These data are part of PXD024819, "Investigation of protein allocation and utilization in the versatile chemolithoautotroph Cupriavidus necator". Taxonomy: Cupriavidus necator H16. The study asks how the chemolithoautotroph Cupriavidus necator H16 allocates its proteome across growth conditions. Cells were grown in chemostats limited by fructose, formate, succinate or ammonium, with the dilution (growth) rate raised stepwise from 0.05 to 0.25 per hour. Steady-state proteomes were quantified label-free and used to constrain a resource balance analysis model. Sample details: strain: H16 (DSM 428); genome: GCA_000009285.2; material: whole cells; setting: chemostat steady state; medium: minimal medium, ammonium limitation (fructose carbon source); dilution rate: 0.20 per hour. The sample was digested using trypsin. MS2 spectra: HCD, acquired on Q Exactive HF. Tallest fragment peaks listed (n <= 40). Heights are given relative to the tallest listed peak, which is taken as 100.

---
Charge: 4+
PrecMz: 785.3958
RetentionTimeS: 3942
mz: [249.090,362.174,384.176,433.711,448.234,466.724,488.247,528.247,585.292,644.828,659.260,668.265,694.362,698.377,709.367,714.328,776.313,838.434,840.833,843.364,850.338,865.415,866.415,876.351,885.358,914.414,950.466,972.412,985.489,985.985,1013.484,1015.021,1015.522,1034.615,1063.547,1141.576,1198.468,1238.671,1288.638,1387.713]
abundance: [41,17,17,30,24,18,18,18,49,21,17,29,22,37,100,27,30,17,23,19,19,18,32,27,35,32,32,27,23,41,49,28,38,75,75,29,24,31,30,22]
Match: VPQQEFHFPPGSTWIVFSDQLLHAAMR
Confidence: highly likely, 90%
Molecular formula: C146H212N38O38S; Calculated mass: 3137.5545 Da; Error: -0.1 ppm; Cleavages seen: 9 of 26; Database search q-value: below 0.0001; From protein: 3-deoxy-D-manno-oct-2-ulosonic acid (Kdo) hydroxylase (H16_A0231, Q0KF38); Species: Cupriavidus necator; Measured neutral mass: 3137.554 Da
Explained peaks:
mz,ion
433.711,b7^2
448.234,y4
488.247,internal STWI
585.292,y5
644.828,y11^2
694.362,y12^2
698.377,y6
709.367,y19^3
866.415,b7
985.489,a8
1013.484,b8
1015.021,y18^2
1015.522,y18^2 iso1
1063.547,y19^2
1141.576,y10
1288.638,y11
1387.713,y12